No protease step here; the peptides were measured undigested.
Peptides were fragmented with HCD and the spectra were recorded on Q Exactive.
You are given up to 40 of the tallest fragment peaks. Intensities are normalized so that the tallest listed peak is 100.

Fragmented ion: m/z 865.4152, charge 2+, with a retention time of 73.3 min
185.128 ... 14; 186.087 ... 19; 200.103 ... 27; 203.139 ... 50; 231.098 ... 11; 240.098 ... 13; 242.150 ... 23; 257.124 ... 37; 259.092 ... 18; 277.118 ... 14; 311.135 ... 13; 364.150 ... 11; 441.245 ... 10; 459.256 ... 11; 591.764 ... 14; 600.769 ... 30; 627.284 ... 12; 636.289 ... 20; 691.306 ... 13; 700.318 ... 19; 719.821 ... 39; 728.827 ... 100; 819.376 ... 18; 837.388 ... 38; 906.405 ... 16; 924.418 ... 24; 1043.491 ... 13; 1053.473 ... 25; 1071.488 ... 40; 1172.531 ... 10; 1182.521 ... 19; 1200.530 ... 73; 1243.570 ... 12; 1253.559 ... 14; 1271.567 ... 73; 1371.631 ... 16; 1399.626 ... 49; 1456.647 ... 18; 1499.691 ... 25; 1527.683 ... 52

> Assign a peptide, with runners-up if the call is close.
EEFGRFASFEAQGALA
How sure: confident

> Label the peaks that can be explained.
y2-H2O (185.128) | internal-QG (186.087) | internal-AQ (200.103) | y2 (203.139) | a2 (231.098) | internal-GAL (242.150) | internal-AQG (257.124) | b2 (259.092) | internal-EF (277.118) | internal-SFE (364.150) | y5 (459.256) | b10-H2O++ (591.764) | b10++ (600.769) | b11-H2O++ (627.284) | b11++ (636.289) | b12-H2O++ (691.306) | b12++ (700.318) | b13-H2O++ (719.821) | b13++ (728.827) | b7-H2O (819.376) | b7 (837.388) | b8-H2O (906.405) | b8 (924.418) | a9 (1043.491) | b9-H2O (1053.473) | b9 (1071.488) | a10 (1172.531) | b10-H2O (1182.521) | b10 (1200.530) | a11 (1243.570) | b11-H2O (1253.559) | b11 (1271.567) | a12 (1371.631) | b12 (1399.626) | b13 (1456.647) | a14 (1499.691) | b14 (1527.683)

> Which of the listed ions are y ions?
y2 and y5.

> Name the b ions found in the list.
b2, b7, b8, b9, b10, b11, b12, b13 and b14.

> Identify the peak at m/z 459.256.
m/z 459.256: y5, the last 5 residues (QGALA), charge 1+.